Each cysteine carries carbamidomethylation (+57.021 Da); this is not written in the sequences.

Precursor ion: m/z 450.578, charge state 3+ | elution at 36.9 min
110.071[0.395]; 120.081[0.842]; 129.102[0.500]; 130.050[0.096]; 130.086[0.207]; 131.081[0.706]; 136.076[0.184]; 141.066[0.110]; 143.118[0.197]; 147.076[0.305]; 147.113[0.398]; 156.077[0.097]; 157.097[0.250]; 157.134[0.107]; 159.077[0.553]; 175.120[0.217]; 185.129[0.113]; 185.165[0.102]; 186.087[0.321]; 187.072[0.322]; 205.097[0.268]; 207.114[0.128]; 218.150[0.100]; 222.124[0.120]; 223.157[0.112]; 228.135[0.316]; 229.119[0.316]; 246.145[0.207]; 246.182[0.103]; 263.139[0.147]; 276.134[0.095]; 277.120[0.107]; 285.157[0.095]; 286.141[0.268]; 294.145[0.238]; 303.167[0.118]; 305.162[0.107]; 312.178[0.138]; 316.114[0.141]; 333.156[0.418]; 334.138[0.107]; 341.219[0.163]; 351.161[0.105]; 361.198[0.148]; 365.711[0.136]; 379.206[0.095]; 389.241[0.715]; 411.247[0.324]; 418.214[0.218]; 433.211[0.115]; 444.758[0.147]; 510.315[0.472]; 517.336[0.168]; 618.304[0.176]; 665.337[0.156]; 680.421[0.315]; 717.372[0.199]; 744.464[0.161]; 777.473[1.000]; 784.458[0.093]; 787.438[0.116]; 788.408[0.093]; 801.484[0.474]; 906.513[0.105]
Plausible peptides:
#1 SAVGEEPGIVVHR, 99%
Modified residues: none
Elemental formula: C58H96N18O19
Monoisotopic mass: 1348.7099 Da
Bonds covered: 8 of 12
Protein's organism: Danio rerio
Neutral mass: 1348.712 Da
Peptide ends: one end was not made by the enzyme
Assigned peaks: 110.07: imm H, 131.08: a2, 141.07: b2-18, 159.08: b2, 175.12: y1, 228.14: internal AVG, 286.14: internal VGE, 312.18: y2, 316.11: internal GEE, 389.24: y7^2, 411.25: y3, 444.76: y8-18^2, 510.32: y4, 680.42: y6, 777.47: y7, 906.51: y8

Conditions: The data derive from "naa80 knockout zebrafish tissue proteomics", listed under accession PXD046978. Sample: Danio rerio. The sample: material: gut; genotype: wild type. The proteins underwent trypsin digestion. Instrument: Orbitrap Exploris 480; fragmentation: HCD.